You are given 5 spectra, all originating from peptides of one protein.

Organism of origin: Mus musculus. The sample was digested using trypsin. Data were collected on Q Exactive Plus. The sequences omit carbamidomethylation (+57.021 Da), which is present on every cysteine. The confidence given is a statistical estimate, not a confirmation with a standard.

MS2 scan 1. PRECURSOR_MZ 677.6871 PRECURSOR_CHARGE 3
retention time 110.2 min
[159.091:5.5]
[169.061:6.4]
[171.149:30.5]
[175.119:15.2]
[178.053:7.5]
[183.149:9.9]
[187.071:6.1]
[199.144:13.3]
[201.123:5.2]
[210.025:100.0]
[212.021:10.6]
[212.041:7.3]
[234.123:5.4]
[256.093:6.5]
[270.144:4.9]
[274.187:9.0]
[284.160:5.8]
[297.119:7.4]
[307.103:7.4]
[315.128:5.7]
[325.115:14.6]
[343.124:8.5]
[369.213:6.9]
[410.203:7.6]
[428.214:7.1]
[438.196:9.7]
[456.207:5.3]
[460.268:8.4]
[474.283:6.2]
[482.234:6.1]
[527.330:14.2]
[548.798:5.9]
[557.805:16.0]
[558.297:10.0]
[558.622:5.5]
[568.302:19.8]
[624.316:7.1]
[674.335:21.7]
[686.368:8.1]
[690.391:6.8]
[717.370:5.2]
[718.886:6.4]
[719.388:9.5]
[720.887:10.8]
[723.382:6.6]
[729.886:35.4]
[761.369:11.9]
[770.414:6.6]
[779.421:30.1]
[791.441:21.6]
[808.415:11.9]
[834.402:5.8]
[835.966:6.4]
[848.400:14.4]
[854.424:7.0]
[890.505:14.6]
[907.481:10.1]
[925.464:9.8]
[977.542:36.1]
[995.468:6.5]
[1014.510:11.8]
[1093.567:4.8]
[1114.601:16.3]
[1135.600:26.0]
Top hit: EGSSLVSSGLHSVTYPLAAR (very strong)
Peak assignments:
y1: 175.119
y5: 527.330
y6: 690.391
y7: 791.441
y8: 890.505
y9: 977.542
y10: 1114.601
y10^2: 557.805
y13^2: 686.368
y14^2: 729.886
y15^2: 779.421
y16^2: 835.966
b2: 187.071
y10-18^2: 548.798
y14-18^2: 720.887
y15-18^2: 770.414
b2-18: 169.061
b3-18: 256.093
b4-18: 343.124
b5-18: 456.207

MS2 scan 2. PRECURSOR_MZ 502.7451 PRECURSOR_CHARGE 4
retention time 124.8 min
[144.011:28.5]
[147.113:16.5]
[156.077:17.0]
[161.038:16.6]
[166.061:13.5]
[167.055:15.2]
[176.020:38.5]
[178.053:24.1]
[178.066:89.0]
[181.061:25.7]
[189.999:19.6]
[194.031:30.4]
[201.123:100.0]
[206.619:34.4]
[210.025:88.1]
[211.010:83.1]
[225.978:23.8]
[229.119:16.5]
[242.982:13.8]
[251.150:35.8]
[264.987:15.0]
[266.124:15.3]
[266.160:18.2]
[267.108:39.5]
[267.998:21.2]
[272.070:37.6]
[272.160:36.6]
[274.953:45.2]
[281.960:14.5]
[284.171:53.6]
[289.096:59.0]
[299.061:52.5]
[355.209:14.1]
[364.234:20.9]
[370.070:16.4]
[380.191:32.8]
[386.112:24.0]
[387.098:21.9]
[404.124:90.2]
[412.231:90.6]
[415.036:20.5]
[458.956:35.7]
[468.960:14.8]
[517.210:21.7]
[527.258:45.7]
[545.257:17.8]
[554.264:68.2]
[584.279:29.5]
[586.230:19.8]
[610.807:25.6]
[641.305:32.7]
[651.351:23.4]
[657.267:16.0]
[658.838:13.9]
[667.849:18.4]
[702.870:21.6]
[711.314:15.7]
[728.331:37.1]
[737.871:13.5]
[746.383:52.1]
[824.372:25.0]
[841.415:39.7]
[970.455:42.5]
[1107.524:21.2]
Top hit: CQDLSALLHELSNDGAHK (very strong)
Peak assignments:
y1: 147.113
y2: 284.171
y3: 355.209
y4: 412.231
y4^2: 206.619
y5: 527.258
y6: 641.305
y7: 728.331
y8: 841.415
y9: 970.455
y10: 1107.524
y10^2: 554.264
y11^2: 610.807
y13^2: 702.870
y14^2: 746.383
b2: 289.096
b3: 404.124
b4: 517.210
b10^2: 584.279
y2-18: 266.160
y7-17: 711.314
y10-18^2: 545.257
y12-17^2: 658.838
y14-17^2: 737.871
b2-17: 272.070
b3-18: 386.112
b3-17: 387.098
b5-18: 586.230
b6-18: 657.267
LS internal: 201.123
DL internal: 229.119
LH internal: 251.150
GAH internal: 266.124
HE internal: 267.108
LSA internal: 272.160
LLH internal: 364.234
LHE internal: 380.191

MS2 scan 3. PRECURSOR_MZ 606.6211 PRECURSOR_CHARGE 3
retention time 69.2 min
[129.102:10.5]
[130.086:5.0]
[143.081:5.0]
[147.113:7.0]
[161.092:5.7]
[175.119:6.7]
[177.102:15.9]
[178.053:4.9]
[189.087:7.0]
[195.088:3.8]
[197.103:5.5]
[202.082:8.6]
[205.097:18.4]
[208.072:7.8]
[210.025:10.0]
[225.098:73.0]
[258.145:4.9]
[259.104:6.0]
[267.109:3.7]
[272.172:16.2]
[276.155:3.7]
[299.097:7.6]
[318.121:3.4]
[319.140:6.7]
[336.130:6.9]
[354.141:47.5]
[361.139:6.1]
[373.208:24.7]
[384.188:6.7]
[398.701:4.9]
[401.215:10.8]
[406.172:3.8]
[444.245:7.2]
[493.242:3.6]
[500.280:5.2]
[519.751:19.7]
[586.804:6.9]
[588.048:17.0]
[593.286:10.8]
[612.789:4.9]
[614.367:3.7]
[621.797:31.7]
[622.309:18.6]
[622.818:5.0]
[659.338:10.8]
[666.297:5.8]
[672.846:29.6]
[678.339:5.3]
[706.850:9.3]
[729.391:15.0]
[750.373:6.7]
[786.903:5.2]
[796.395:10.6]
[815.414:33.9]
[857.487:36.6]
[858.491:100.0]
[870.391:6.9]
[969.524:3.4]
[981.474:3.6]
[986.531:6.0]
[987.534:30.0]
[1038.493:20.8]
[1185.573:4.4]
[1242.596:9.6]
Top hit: FGNSGLGFGGGAHSQAPEK (very strong)
Peak assignments:
y1: 147.113
y2: 276.155
y3: 373.208
y4: 444.245
y6: 659.338
y7: 796.395
y7^2: 398.701
y10: 981.474
y11: 1038.493
y11^2: 519.751
y12: 1185.573
y12^2: 593.286
y13: 1242.596
y13^2: 621.797
y14^2: 678.339
y15^2: 706.850
y16^2: 750.373
b2: 205.097
b3: 319.140
b4: 406.172
y1-18: 129.102
y1-17: 130.086
y2-18: 258.145
y13-18^2: 612.789
a2: 177.102
GNS internal: 259.104
SQAP internal: 384.188

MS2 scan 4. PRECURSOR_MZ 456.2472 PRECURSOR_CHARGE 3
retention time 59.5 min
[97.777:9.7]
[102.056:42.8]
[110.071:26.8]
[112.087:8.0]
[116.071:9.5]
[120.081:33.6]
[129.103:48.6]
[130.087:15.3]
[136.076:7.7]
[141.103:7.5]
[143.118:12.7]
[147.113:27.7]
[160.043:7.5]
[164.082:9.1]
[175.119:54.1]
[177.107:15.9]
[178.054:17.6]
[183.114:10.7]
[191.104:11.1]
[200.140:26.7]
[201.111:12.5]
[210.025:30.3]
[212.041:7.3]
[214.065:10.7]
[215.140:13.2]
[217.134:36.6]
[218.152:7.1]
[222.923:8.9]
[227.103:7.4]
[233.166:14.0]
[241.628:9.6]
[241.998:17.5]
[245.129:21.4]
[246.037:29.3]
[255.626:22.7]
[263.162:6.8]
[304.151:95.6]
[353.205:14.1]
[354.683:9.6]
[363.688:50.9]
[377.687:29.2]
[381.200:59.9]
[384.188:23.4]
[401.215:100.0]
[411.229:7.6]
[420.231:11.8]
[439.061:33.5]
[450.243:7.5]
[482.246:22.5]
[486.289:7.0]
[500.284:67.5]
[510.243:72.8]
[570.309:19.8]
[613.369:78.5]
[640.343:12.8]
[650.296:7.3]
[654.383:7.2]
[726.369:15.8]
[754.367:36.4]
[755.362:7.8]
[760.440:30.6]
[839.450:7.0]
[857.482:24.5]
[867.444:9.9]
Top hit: RSHEPFIVPER (very strong)
Peak assignments:
y1: 175.119
y3: 401.215
y3^2: 201.111
y4: 500.284
y5: 613.369
y6: 760.440
y7: 857.482
b3: 381.200
b3^2: 191.104
b4: 510.243
b4^2: 255.626
b5^2: 304.151
b6: 754.367
b6^2: 377.687
b7: 867.444
y3-17: 384.188
a3: 353.205
a4: 482.246
a6: 726.369
a7: 839.450
p-18^3: 450.243
PF-28 internal: 217.134
EP internal: 227.103
PF internal: 245.129
imm(E): 102.056
imm(H): 110.071
imm(R-17): 112.087
imm(F): 120.081

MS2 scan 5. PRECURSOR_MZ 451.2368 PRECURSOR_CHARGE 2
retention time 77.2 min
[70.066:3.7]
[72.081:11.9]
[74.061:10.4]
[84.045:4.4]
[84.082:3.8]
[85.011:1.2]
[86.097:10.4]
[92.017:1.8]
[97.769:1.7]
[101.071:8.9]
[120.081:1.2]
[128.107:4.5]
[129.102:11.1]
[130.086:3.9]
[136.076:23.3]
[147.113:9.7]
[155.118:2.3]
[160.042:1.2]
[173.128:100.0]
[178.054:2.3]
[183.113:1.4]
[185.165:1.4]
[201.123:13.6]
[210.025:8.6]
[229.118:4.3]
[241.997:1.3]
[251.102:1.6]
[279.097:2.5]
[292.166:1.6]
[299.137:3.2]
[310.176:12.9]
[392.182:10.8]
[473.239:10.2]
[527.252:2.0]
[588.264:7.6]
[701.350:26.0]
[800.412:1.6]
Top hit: TVLDYYK (very strong)
Peak assignments:
y1: 147.113
y2: 310.176
y3: 473.239
y4: 588.264
y5: 701.350
y6: 800.412
b2: 201.123
y1-18: 129.102
y1-17: 130.086
y2-18: 292.166
b2-18: 183.113
a1: 74.061
a2: 173.128
LD internal: 229.118
DY-28 internal: 251.102
DY internal: 279.097
LDY internal: 392.182
imm(V): 72.081
imm(K-17): 84.082
imm(L/I): 86.097
imm(Y): 136.076

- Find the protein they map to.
  BTB/POZ domain-containing protein KCTD20 (Kctd20, Q8CDD8).

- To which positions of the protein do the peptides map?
  EGSSLVSSGLHSVTYPLAAR (32-51), RSHEPFIVPER (89-99), FGNSGLGFGGGAHSQAPEK (100-118), TVLDYYK (177-183), CQDLSALLHELSNDGAHK (216-233).

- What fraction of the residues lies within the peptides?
  The peptides cover 75 of the 419 residues, i.e. 18%.